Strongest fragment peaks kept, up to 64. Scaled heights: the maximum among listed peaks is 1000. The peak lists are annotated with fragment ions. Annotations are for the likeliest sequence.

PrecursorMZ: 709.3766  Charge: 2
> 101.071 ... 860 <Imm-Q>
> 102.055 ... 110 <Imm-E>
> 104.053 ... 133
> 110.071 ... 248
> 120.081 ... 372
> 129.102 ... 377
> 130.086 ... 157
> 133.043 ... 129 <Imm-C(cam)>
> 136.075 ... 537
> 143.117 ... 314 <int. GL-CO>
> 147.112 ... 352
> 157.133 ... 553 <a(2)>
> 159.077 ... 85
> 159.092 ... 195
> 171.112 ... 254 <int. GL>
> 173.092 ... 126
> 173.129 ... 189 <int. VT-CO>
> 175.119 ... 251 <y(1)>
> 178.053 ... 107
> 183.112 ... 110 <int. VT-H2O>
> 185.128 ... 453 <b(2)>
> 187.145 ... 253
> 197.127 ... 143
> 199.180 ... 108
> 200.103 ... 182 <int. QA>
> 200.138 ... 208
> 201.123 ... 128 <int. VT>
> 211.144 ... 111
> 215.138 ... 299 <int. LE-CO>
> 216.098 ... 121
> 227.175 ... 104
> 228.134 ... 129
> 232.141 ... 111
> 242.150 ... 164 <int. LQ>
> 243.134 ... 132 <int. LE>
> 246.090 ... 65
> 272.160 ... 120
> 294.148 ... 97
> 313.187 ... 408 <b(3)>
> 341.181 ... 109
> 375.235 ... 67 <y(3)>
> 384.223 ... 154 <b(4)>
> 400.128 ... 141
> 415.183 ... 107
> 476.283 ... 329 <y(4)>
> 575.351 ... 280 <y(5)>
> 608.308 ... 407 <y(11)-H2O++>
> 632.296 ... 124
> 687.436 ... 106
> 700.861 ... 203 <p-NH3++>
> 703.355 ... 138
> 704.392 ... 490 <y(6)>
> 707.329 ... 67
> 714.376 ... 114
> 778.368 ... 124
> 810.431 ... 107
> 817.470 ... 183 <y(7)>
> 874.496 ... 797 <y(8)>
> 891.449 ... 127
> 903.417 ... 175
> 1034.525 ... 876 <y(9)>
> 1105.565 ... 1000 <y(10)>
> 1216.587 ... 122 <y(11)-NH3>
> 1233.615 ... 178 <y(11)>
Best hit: ALQAC(cam)GLEVTSIR (99%)
PTMs: carbamidomethylation on C5; Monoisotopic mass: 1416.7395 Da; Precursor error: -0.6 ppm; Intensity explained: 63%; Backbone bonds with an ion: 10 of 12; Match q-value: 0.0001; Neutral mass: 1416.739 Da; Residues whose order the peaks leave open: A1-L2, S11-I12

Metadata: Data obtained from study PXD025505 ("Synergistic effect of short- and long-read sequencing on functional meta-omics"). Experimental condition: organism: human gut metagenome; material: feces; clinical group: healthy; extract: protein fraction from sequential DNA/RNA/protein extraction, in-gel tryptic digest. Protein cleavage by trypsin. Tandem mass spectra were obtained on Q Exactive HF.